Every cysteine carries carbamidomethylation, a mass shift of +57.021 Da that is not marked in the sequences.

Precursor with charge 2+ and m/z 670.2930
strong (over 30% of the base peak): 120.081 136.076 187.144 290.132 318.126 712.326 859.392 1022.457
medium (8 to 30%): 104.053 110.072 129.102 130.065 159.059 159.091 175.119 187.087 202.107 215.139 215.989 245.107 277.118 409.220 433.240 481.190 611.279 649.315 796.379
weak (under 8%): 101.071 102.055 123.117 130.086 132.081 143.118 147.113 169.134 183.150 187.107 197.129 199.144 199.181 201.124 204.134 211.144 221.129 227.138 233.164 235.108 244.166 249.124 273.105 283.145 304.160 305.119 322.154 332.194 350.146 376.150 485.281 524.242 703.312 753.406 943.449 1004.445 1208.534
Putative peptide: MWYFTSDFSR
Confidence in the match: very high
Modifications: none; Molecular formula: C63H82N14O17S; Monoisotopic mass: 1338.5703 Da; Share of listed intensity explained: 61%; Protein's organism: Mus musculus; Order not fixed by the main ion series: F8-S9
Fragment matches: y1 at 175.119; y3 at 409.220; y4 at 524.242; y5 at 611.279; y6 at 712.326; y7 at 859.392; y8 at 1022.457; y9 at 1208.534; b2 at 318.126; b3 at 481.190; y8-H2O at 1004.445; a2 at 290.132; internal-FT-CO at 221.129; internal-FS at 235.108; internal-FT at 249.124; imm(M) at 104.053; imm(F) at 120.081; imm(Y) at 136.076; imm(W) at 159.091

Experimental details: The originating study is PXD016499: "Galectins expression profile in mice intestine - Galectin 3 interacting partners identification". The biological material was derived from Mus musculus. The protein sample was treated with trypsin for digestion. The fragmentation method was HCD.